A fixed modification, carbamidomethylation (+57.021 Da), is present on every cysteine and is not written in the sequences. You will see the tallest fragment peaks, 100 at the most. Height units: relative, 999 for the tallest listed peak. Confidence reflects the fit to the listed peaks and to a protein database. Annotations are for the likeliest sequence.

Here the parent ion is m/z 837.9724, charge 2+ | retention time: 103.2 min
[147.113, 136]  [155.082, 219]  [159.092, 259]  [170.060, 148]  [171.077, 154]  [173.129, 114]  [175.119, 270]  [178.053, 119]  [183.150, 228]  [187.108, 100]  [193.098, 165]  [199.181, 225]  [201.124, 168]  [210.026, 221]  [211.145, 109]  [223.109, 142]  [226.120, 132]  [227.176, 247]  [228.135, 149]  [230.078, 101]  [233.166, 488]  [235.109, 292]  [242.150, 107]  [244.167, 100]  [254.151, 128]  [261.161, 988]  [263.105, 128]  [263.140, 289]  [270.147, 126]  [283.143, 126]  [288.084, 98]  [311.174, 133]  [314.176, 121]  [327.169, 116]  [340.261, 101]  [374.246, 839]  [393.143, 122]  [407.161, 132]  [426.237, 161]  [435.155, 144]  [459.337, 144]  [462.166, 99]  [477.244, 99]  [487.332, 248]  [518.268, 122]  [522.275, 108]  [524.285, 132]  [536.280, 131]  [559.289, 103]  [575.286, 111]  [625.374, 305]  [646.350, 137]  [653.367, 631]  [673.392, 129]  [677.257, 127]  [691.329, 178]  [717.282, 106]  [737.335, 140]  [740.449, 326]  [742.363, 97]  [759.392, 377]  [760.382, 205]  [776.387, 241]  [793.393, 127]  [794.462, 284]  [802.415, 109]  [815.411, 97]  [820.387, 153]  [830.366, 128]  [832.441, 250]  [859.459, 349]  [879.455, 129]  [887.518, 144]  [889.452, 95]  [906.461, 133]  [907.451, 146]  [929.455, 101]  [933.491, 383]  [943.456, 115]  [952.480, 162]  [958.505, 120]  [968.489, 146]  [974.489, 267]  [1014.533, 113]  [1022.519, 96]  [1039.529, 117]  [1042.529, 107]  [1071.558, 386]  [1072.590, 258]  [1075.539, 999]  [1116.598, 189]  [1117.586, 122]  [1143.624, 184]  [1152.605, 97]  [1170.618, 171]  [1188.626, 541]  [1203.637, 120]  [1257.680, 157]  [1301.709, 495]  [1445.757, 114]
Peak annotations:
* 147.11 = y1
* 673.39 = y6
* 859.46 = y8
* 974.49 = y9
* 1075.54 = y10
* 1188.63 = y11
* 1301.71 = y12
* 261.16 = b2
* 374.25 = b3
* 487.33 = b4
* 1170.62 = y11-18
* 233.17 = a2
* 459.34 = a4
* 340.26 = internal-LIL
Peptide: FLILITDGEAQDIVK - 99%
Modifications: none; Elemental formula: C77H127N17O24; Calculated mass: 1673.9240 Da; Precursor error: +3.7 ppm; Backbone bonds with an ion: 8 of 14; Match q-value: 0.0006; From protein: Collagen alpha-6(VI) chain (COL6A6, A6NMZ7); Residues: 725-739; Taxon: Homo sapiens; Precursor neutral mass: 1673.930 Da; Order not fixed by the main ion series: F1-L2, G8-E9, A10-V14

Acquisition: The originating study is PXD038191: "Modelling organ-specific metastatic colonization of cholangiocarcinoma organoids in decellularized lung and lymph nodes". This one is from Homo sapiens. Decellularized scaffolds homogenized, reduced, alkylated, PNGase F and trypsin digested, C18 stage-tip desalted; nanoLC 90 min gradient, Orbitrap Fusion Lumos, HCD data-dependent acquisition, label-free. Recorded for this sample: material: decellularized lung tissue. Digestion of the proteins employed trypsin. Instrument: Orbitrap Fusion Lumos (fragmentation by HCD).